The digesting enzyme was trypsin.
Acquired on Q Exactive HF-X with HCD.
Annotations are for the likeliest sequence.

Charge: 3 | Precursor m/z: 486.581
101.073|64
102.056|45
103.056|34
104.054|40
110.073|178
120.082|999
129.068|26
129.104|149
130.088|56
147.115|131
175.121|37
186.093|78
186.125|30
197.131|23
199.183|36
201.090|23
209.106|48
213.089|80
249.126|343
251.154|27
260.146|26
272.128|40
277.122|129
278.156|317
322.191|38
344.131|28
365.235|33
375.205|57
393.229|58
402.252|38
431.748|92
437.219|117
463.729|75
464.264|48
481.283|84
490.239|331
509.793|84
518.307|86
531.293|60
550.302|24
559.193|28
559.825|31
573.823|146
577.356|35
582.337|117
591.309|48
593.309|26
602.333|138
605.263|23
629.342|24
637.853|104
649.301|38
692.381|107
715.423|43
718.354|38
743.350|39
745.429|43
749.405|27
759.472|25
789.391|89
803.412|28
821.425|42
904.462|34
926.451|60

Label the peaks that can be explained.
{"Imm-E": 102.06, "Imm-M": 104.05, "Imm-H": 110.07, "Imm-F": 120.08, "y1-H2O": 129.10, "y1-NH3": 130.09, "y1": 147.12, "internal EA": 201.09, "internal HA": 209.11, "internal DP": 213.09, "a2": 249.13, "internal IH": 251.15, "y2-H2O": 260.15, "internal EAA": 272.13, "b2": 277.12, "y2": 278.16, "internal AIH": 322.19, "internal PDM": 344.13, "internal AAIH": 393.23, "internal HALD": 437.22, "y8++": 463.73, "y4": 490.24, "y11++": 591.31, "y5": 605.26, "y6": 718.35, "y7": 789.39, "y8": 926.45}

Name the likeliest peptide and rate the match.
FEAAIHALDPDMK
Reliability: firm, 99%

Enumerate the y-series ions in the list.
y1, y2, y4, y5, y6, y7, y8 and y11.

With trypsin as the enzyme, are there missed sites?
None were missed.